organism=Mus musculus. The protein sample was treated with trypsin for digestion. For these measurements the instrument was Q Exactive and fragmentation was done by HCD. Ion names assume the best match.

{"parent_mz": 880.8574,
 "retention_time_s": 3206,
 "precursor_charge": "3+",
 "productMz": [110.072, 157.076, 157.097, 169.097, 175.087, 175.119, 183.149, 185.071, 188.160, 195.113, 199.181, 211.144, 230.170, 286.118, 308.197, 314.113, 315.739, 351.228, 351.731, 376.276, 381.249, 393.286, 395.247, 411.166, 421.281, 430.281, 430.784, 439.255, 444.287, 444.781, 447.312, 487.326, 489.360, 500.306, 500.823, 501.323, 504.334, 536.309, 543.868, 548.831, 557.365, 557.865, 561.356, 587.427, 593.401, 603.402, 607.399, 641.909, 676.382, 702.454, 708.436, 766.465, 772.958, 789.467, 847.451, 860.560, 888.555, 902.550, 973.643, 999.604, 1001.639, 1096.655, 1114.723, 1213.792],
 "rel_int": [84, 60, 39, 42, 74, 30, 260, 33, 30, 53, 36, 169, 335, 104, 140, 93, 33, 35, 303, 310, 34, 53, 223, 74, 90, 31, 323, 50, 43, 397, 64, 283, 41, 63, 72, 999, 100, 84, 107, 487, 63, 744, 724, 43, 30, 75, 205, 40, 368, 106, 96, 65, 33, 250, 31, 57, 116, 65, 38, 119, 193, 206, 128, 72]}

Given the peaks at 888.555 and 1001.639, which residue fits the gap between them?
It works out to 113.084, which fits leucine or isoleucine (L/I) (residue mass 113.084).

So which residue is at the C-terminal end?
Lysine, K.

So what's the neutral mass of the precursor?
It is 2639.550 Da, since (m/z − 1.00728) × 3 gives that value.

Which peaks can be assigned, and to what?
y1 +K(+229.16) = 376.276, y2 +A = 447.312, y3 +G = 504.334, y4 +G = 561.356, y5 +D = 676.382, y6 +I = 789.467, y7 +I = 902.550, y8 +P = 999.604, y8++ = 500.306, y9 +P = 1096.655, y9++ = 548.831, b1 +(+229.16)-K(+229.16) = 587.427, b2 +D = 702.454, b2++ = 351.731, b3++ +S = 395.247, b4 +V = 888.555, b4++ = 444.781, b5 +L = 1001.639, b5++ = 501.323, b6 +L = 1114.723, b6++ = 557.865, b7 +V = 1213.792, b7++ = 607.399, b8++ +W(+15.99) = 708.436, b9++ +E = 772.958, a4 = 860.560, a5 = 973.643, int(PI-CO) = 183.149, int(PP) = 195.113, int(PI) = 211.144, int(PPI) = 308.197, int(PPII) = 421.281, int(PIID) = 439.255, int(PPIID) = 536.309, intact tag = 230.170

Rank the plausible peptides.
(+229.16)-K(+229.16)DSVLLVW(+15.99)EPPIIDGGAK(+229.16), 0.90